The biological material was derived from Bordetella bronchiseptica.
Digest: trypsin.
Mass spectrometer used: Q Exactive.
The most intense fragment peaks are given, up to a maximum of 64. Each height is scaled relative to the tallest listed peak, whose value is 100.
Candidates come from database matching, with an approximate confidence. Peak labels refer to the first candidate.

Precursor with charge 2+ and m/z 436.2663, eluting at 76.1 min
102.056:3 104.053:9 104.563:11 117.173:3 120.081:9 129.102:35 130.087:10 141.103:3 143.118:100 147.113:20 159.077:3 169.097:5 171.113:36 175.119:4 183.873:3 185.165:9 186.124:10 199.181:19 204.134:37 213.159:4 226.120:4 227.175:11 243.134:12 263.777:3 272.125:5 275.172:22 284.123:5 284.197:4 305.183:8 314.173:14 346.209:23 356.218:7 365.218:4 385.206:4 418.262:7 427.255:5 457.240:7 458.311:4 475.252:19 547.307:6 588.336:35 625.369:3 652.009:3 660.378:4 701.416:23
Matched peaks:
* 147.113 = y1 +K
* 204.134 = y2 +G
* 275.172 = y3 +A
* 346.209 = y4 +A
* 475.252 = y5 +E
* 588.336 = y6 +L
* 701.416 = y7 +I
* 171.113 = b2 +AV
* 284.197 = b3 +I
* 129.102 = y1-H2O
* 130.087 = y1-NH3
* 186.124 = y2-H2O
* 457.240 = y5-H2O
* 143.118 = a2
* 185.165 = int. VI-CO
* 199.181 = int. IL-CO
* 213.159 = int. VI
* 227.175 = int. IL
* 243.134 = int. LE
* 272.125 = int. EAA
* 314.173 = int. LEA
* 356.218 = int. ILE
* 385.206 = int. LEAA
* 427.255 = int. ILEA
* 102.056 = E immonium
Proposed peptide: AVILEAAGK
Confidence: 99%
PTMs: none; Molecular formula: C39H70N10O12; Theoretical neutral mass: 870.5175 Da; Matched intensity: 83%; Source protein: Carboxymethylenebutenolidase (L490_2525, A0ABR4RD68); Protein's organism: Bordetella bronchiseptica; Residues whose order the peaks leave open: A1-V2